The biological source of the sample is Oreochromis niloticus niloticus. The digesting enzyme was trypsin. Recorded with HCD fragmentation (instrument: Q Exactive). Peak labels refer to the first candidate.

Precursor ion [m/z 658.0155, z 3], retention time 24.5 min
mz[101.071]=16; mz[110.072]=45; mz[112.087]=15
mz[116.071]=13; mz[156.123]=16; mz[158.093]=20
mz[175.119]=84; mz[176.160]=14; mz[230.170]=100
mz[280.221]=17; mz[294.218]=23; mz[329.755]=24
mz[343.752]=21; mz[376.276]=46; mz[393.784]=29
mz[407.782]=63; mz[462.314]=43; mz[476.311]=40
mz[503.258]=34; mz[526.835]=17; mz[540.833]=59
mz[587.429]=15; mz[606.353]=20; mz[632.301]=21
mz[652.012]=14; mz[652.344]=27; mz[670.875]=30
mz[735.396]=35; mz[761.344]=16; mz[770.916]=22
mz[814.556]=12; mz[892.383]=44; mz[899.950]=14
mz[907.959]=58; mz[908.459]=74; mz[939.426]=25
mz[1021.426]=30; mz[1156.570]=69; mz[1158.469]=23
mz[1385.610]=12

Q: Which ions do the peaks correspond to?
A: 175.119 is y1, 503.258 is y4, 632.301 is y5, 761.344 is y6, 892.383 is y7, 1021.426 is y8, 1385.610 is y11, 587.429 is b1, 294.218 is b1(2+), 343.752 is b2(2+), 814.556 is b3, 407.782 is b3(2+), 476.311 is b4(2+), 540.833 is b5(2+), 606.353 is b6(2+), 670.875 is b7(2+), 735.396 is b8(2+), 770.916 is b9(2+), 158.093 is y1-NH3, 652.012 is prec-H2O(3+), 652.344 is prec-NH3(3+), 101.071 is immonium Q, 110.072 is immonium H, 112.087 is immonium R-NH3, 230.170 is whole tag

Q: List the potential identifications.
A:
* [+229.1629]-K[+229.1629]VQHEMEEAQER, probability 99%

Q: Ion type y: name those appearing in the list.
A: y1, y4, y5, y6, y7, y8 and y11.

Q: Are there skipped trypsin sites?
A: 1, on the C-terminal side of K1.

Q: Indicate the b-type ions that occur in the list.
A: b1, b2, b3, b4, b5, b6, b7, b8 and b9.

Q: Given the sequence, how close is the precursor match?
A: Theoretical m/z = 658.0156, thus error = -0.1 ppm.